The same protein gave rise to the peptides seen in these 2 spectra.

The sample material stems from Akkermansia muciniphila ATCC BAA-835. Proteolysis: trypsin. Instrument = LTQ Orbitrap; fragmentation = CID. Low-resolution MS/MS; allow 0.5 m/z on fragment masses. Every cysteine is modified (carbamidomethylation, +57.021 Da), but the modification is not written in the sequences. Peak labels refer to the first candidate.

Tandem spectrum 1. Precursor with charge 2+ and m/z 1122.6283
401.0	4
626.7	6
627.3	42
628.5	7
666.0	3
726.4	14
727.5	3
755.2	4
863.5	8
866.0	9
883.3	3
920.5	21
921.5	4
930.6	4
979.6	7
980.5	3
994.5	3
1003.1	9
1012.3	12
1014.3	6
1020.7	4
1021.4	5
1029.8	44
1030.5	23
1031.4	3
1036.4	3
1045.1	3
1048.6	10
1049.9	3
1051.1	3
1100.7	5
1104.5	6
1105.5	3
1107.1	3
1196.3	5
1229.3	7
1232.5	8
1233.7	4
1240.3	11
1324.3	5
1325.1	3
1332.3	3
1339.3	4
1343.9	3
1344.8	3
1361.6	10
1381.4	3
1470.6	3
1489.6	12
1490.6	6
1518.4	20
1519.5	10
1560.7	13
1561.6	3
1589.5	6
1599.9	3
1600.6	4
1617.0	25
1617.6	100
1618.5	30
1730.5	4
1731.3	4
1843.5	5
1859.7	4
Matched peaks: 401.0 = y3, 627.3 = y5, 726.4 = y6, 863.5 = y7, 920.5 = y8, 1048.6 = y9, 1232.5 = y11, 1361.6 = y12, 1489.6 = y13, 1560.7 = y14, 866.0 = y16++, 930.6 = y17++, 1036.4 = y19++, 755.2 = b8, 883.3 = b9, 1012.3 = b10, 1381.4 = b14, 1518.4 = b15, 1617.6 = b16, 1030.5 = y9-H2O, 994.5 = b10-H2O, 1599.9 = b16-H2O, 1600.6 = b16-NH3, 628.5 = y5 isotope, 727.5 = y6 isotope, 921.5 = y8 isotope, 1233.7 = y11 isotope, 1519.5 = b15 isotope, 1561.6 = y14 isotope, 1618.5 = b16 isotope
Assignment: TAIVEGLAQEIAQGHVPELLR
Confidence: almost certain, 99%
Could also be: none found

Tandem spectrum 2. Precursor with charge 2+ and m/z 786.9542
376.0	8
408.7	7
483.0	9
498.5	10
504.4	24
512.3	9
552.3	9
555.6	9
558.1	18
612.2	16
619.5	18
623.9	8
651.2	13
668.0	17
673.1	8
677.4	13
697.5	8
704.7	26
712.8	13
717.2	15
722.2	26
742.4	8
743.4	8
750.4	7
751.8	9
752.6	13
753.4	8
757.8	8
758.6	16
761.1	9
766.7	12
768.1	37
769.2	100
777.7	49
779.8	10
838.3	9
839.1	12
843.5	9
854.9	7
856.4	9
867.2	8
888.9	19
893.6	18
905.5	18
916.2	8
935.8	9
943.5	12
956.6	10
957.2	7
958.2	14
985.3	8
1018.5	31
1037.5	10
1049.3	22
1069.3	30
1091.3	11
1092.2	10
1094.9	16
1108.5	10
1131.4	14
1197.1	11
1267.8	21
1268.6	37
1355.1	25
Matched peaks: 376.0 = y4, 717.2 = y8, 905.5 = y10, 1018.5 = y11, 1131.4 = y12, 769.2 = b7, 856.4 = b8, 1069.3 = b10, 1268.6 = b13, 651.2 = b6-NH3, 838.3 = b8-H2O, 1108.5 = b11-H2O, 777.7 = p-H2O++
Assignment: NTIIILTSNVGAASAK
Confidence: almost certain, 99%
Could also be: none found

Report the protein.
ATPase AAA-2 domain protein (Amuc_0059, B2ULB6).

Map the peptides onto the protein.
TAIVEGLAQEIAQGHVPELLR (244-264), NTIIILTSNVGAASAK (680-695).

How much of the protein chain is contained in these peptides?
37 of 860 amino acid residues (4%).